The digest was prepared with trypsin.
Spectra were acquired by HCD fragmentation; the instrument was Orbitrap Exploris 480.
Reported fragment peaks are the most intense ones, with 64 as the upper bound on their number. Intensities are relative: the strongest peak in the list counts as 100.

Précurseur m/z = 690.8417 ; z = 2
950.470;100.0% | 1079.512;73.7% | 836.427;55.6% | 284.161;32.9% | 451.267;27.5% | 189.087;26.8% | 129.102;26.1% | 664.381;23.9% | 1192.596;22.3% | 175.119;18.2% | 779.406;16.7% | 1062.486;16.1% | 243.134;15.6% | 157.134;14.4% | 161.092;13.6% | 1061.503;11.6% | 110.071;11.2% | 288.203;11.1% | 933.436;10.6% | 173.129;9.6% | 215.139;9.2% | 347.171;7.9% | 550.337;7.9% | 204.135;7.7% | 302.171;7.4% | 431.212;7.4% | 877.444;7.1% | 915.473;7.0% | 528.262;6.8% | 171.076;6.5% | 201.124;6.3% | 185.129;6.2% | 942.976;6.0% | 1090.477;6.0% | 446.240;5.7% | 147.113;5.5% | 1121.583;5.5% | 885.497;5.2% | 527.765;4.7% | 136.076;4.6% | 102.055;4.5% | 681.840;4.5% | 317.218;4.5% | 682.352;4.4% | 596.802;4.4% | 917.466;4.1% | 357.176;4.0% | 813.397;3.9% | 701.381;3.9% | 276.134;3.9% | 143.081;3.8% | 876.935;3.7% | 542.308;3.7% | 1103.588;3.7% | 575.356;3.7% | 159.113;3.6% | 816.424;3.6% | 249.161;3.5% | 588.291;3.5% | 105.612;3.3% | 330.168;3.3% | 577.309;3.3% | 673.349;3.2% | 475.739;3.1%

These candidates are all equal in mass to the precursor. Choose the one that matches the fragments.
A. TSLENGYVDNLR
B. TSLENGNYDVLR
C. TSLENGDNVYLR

Answer: C

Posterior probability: 0.99
Peak annotations:
y1: 175.119
y2: 288.203
y3: 451.267
y4: 550.337
y5: 664.381
y6: 779.406
y7: 836.427
y8: 950.470
y8++: 475.739
y9: 1079.512
y10: 1192.596
y10++: 596.802
b2: 189.087
b3: 302.171
b4: 431.212
y8-NH3: 933.436
y9-H2O: 1061.503
y9-NH3: 1062.486
y10-NH3++: 588.291
b2-H2O: 171.076
b3-H2O: 284.161
a2: 161.092
p-H2O++: 681.840
internal-SL-CO: 173.129
internal-SL: 201.124
internal-LE-CO: 215.139
internal-LE: 243.134
internal-SLE: 330.168
internal-LEN: 357.176
Imm-E: 102.055
Imm-Y: 136.076